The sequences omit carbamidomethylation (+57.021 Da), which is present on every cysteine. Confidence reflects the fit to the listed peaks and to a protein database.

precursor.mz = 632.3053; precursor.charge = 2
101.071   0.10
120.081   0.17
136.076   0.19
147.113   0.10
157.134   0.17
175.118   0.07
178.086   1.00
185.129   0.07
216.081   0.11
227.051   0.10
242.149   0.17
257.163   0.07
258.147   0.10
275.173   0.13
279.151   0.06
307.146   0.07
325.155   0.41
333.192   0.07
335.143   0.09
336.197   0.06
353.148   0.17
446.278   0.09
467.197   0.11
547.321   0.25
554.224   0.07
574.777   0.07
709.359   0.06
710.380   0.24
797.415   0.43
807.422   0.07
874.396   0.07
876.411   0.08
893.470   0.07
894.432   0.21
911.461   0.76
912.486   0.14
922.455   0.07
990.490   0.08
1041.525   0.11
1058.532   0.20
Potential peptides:
- (+42.01)-YFNSYTLTGR: 0.99
Modifications: acetylation on the N-terminus
Monoisotopic mass: 1262.5932 Da
Matched intensity: 68%
Backbone bonds with an ion: 8 of 9
Taxon: Homo sapiens
Measured neutral mass: 1262.596 Da
Order taken from the database: T8-G9
Labelled peaks:
101.071   0.10 ?
120.081   0.17 immonium F
136.076   0.19 immonium Y
147.113   0.10 ?
157.134   0.17 ?
175.118   0.07 y1
178.086   1.00 a1
185.129   0.07 ?
216.081   0.11 ?
227.051   0.10 ?
242.149   0.17 ?
257.163   0.07 ?
258.147   0.10 ?
275.173   0.13 ?
279.151   0.06 ?
307.146   0.07 ?
325.155   0.41 a2
333.192   0.07 y3
335.143   0.09 b2-H2O
336.197   0.06 ?
353.148   0.17 b2
446.278   0.09 y4
467.197   0.11 b3
547.321   0.25 y5
554.224   0.07 b4
574.777   0.07 ?
709.359   0.06 ?
710.380   0.24 y6
797.415   0.43 y7
807.422   0.07 ?
874.396   0.07 ?
876.411   0.08 ?
893.470   0.07 ?
894.432   0.21 y8-NH3
911.461   0.76 y8
912.486   0.14 ?
922.455   0.07 ?
990.490   0.08 ?
1041.525   0.11 ?
1058.532   0.20 y9

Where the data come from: Organism(s): Homo sapiens. The proteins were cleaved with trypsin. Tandem mass spectra were obtained by HCD.